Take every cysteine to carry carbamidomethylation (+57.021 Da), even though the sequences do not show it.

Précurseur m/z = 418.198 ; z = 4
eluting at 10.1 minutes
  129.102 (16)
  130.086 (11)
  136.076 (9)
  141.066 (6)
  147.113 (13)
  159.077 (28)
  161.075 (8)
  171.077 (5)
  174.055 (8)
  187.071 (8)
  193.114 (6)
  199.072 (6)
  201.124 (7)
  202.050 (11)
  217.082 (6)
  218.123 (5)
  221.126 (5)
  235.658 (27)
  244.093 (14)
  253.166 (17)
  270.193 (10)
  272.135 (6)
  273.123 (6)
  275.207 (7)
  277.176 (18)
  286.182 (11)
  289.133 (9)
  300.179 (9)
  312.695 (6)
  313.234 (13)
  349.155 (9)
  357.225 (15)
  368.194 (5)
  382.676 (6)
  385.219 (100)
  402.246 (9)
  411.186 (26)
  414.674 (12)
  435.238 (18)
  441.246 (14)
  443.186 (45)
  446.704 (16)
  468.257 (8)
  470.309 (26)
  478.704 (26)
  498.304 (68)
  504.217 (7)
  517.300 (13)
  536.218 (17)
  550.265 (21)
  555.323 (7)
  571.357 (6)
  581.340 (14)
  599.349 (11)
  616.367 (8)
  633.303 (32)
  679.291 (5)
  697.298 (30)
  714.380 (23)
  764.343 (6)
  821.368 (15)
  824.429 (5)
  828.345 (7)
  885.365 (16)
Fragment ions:
147.113,y1 +K
275.207,y2 +K
435.238,y3 +C
218.123,y3++
550.265,y4 +D
697.298,y5 +M(ox)
349.155,y5++
828.345,y6 +M
414.674,y6++
885.365,y7 +G
443.186,y7++
478.704,y8++ +A
536.218,y9++ +D
270.193,b2 +LR
385.219,b3 +D
193.114,b3++
498.304,b4 +L
599.349,b5 +T
300.179,b5++
714.380,b6 +D
129.102,y1-H2O
130.086,y1-NH3
633.303,y5-CH4SO
679.291,y5-H2O
764.343,y6-CH4SO
382.676,y6-CH4SO++
821.368,y7-CH4SO
411.186,y7-CH4SO++
446.704,y8-CH4SO++
504.217,y9-CH4SO++
253.166,b2-NH3
368.194,b3-NH3
581.340,b5-H2O
824.429,b8-H2O
357.225,a3
470.309,a4
571.357,a5
159.077,internal-DA-CO
187.071,internal-DA
199.072,internal-TD-H2O
217.082,internal-TD
244.093,internal-DAG
272.135,internal-RD
289.133,internal-CK
Candidates:
1) LRDLTDAGMM(ox)DCKK (very high)
Mods: oxidation on M10; Explained intensity: 79%; Bond coverage: 12 of 13; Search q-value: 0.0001; Precursor neutral mass: 1668.763 Da; Order not fixed by the main ion series: L1-R2

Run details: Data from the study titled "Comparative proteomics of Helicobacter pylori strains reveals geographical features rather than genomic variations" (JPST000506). Sample details: organism: Helicobacter pylori. Proteins were digested with trypsin.